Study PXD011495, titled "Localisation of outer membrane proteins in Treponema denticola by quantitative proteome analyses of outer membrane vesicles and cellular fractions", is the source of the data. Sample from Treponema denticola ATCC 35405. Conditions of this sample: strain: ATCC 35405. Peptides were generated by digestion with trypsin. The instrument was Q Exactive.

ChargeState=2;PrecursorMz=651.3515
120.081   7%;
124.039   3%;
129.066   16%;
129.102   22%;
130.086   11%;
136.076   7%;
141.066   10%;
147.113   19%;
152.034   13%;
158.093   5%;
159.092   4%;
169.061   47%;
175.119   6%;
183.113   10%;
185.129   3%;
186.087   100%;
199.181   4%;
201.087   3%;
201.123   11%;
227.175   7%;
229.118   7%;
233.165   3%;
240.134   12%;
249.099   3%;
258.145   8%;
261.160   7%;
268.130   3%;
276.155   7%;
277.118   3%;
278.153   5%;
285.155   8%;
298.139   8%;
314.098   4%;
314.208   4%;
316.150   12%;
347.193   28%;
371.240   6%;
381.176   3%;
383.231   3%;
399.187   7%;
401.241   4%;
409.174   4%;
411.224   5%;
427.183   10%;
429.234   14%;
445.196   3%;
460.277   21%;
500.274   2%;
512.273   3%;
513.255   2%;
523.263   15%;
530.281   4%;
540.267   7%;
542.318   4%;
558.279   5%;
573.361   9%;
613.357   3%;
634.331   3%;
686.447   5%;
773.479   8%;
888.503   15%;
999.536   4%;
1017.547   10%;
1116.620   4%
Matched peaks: 129.102 [y1-H2O], 130.086 [y1-NH3], 147.113 [y1], 158.093 [a2], 169.061 [b2-NH3], 183.113 [int. SL-H2O], 185.129 [int. IA], 186.087 [b2], 199.181 [int. LL-CO], 201.087 [int. AE], 201.123 [int. SL], 227.175 [int. LL], 229.118 [int. VE], 258.145 [y2-H2O], 268.130 [b3-NH3], 276.155 [y2], 285.155 [b3], 298.139 [int. DSL-H2O], 314.208 [int. SLL], 316.150 [int. DSL], 347.193 [y3], 429.234 [int. DSLL], 445.196 [int. EDSL], 460.277 [y4], 500.274 [y9-H2O++], 573.361 [y5], 686.447 [y6], 773.479 [y7], 888.503 [y8], 999.536 [y9-H2O], 1017.547 [y9], 1116.620 [y10]
Peptide: GQVEDSLLIAEK (confident)
Explained intensity: 69%
Bonds covered: 10 of 11
Protein match: Peptide ABC transporter, peptide-binding protein OppA (oppA, Q73NT1)
Protein's organism: Treponema denticola
Measured neutral mass: 1300.688 Da
Stretches of unproven order: G1-Q2